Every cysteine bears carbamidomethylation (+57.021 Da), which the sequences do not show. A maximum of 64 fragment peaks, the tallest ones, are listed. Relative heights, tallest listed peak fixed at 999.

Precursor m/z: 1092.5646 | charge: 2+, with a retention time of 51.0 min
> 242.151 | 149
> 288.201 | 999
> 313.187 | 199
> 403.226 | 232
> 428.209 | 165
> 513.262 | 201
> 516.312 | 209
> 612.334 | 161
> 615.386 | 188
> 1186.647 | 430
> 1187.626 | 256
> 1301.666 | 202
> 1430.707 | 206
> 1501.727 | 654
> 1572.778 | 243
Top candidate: VALDAAAAAEDGGQSLEVIDLR
Confidence: 90%
Mods: none | Molecular formula: C92H154N26O35 | Calculated monoisotopic mass: 2183.1070 Da | Precursor error: +3.5 ppm | Residues the ladder does not order: V1-A7, G12-E17, L21-R22
Fragment annotation: y2 288.201, y3 403.226, y4 516.312, b7 612.334, y5 615.386, y11 1186.647, y12 1301.666, y13 1430.707, y14 1501.727, y15 1572.778

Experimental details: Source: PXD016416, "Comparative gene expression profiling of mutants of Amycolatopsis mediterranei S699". Organism(s): Amycolatopsis mediterranei S699. Recorded for this sample: material: cells. Peptides were generated by digestion with trypsin. Spectra from Q Exactive.